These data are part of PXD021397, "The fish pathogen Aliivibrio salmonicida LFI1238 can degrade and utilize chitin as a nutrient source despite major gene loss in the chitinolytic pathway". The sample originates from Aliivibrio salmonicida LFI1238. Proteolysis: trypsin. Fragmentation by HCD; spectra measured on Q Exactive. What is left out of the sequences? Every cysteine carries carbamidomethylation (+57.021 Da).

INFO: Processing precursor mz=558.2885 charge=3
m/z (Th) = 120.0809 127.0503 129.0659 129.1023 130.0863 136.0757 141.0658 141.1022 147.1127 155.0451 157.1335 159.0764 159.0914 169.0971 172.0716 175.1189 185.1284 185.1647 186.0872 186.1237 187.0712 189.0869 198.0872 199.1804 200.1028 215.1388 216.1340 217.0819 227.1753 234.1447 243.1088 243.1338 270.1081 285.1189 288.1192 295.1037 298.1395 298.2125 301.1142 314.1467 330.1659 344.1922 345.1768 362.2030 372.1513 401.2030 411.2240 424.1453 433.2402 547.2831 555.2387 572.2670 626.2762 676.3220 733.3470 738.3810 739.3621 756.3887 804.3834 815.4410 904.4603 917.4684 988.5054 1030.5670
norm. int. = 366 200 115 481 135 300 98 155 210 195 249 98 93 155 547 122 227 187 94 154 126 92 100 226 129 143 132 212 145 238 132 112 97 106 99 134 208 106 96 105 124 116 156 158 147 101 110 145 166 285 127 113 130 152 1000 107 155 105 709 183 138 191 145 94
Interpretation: GNASEIIALAGENAQSK (prob. 99%)
Mods: none | Elemental formula: C69H117N21O27 | Theoretical neutral mass: 1671.8428 Da | Mass error: +0.5 ppm | Share of listed intensity explained: 74% | Cleavages seen: 13 of 16 | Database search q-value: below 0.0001 | From protein: Hydroxyethylthiazole kinase (thiM, B6ERB4) | Position in protein: 122-138 | Residues the ladder does not order: G1-N2, S4-I6
Peaks accounted for:
147.1127 → y1
234.1447 → y2
362.2030 → y3
433.2402 → y4
547.2831 → y5
676.3220 → y6
733.3470 → y7
804.3834 → y8
917.4684 → y9
988.5054 → y10
172.0716 → b2
243.1088 → b3
572.2670 → b6
756.3887 → b8
129.1023 → y1-H2O
130.0863 → y1-NH3
216.1340 → y2-H2O
344.1922 → y3-H2O
345.1768 → y3-NH3
155.0451 → b2-NH3
555.2387 → b6-NH3
738.3810 → b8-H2O
739.3621 → b8-NH3
129.0659 → int AG
141.0658 → int AS-H2O
157.1335 → int IA-CO
159.0764 → int AS
185.1284 → int IA
186.0872 → int NA
187.0712 → int GE
189.0869 → int SE-CO
199.1804 → int II-CO
200.1028 → int AQ
215.1388 → int EI-CO
217.0819 → int SE
227.1753 → int II
243.1338 → int EI
270.1081 → int ASE-H2O
288.1192 → int ASE
298.2125 → int IIA
301.1142 → int GEN
314.1467 → int NAQ
330.1659 → int SEI
372.1513 → int AGEN
401.2030 → int ASEI